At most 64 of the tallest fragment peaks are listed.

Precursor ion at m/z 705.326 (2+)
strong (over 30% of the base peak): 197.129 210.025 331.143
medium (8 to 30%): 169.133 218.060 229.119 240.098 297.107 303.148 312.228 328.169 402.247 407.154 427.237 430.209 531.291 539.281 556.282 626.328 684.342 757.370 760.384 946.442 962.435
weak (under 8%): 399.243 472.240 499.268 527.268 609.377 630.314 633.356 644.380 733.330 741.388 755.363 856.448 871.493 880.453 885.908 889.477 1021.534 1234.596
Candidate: C[+57.0215]GLVPVMVEQYD, probability 0.99
Chemical formula: C61H96N14O20S2 | Explained intensity: 65% | Bond coverage: 8 of 11 | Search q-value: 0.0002 | Cleavage: one end was not made by the enzyme
Annotated peaks:
- 169.13: int(VP-CO)
- 197.13: int(VP)
- 218.06: b2
- 229.12: int(VE)
- 297.11: y2
- 303.15: a3
- 328.17: int(PVM)
- 331.14: b3
- 407.15: y3-H2O
- 427.24: int(VPVM)
- 430.21: b4
- 499.27: a5
- 527.27: b5
- 556.28: int(PVMVE)
- 626.33: b6
- 684.34: int(PVMVEQ)
- 757.37: b7
- 856.45: b8
- 962.44: y8-H2O

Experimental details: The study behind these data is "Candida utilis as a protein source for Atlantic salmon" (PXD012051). organism=Salmo salar. Sample details: material: blood plasma. Protease: trypsin. Instrument used: Q Exactive.